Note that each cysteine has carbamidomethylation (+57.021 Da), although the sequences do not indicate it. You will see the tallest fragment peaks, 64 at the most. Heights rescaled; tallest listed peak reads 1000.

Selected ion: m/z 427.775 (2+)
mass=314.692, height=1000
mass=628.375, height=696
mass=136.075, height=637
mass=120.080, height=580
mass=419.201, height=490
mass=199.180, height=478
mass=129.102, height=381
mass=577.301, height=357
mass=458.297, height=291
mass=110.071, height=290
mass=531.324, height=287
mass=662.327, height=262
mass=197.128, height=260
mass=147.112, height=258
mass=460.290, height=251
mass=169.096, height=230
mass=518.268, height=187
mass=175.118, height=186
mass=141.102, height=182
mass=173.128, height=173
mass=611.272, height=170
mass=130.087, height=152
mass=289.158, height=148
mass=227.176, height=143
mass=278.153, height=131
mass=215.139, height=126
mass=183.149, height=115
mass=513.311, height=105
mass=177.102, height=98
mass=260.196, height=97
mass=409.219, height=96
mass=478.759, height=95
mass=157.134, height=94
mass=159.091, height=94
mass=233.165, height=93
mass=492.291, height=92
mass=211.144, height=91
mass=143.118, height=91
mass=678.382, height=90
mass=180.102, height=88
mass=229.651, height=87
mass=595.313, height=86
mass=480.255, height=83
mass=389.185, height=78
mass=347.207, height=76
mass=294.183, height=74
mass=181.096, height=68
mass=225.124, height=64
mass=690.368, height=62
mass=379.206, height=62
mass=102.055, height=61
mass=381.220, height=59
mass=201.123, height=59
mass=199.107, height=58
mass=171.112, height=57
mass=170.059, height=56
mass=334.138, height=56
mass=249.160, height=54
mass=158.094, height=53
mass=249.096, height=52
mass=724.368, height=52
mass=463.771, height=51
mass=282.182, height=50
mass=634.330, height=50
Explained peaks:
- 175.118: y1
- 347.207: y3
- 460.290: y4
- 531.324: y5
- 628.375: y6
- 314.692: y6++
- 227.176: b2
- 158.094: y1-NH3
- 513.311: y5-H2O
- 199.180: a2
- 282.182: int(LPA)
Putative peptide: LLPALTAR
Est. probability: 98%
Next best: n/a
Chemical formula: C39H71N11O10 | Explained intensity: 30% | Bonds covered: 5 of 7 | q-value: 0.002 | Protein match: Dynein axonemal assembly factor 5 (Dnaaf5, A0A8C2M281) | Location: 113-120 | Organism: Cricetulus griseus | Order not shown by the fragments: T6-A7

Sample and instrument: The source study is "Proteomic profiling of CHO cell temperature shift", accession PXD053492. The sample comes from Cricetulus griseus. The sample: strain: CHO-K1 (monoclonal antibody producing); material: cells; medium: SFM-II; treatment: temperature shift to 31 °C. The sample was digested using trypsin. MS instrument: Orbitrap Eclipse | fragmentation: HCD.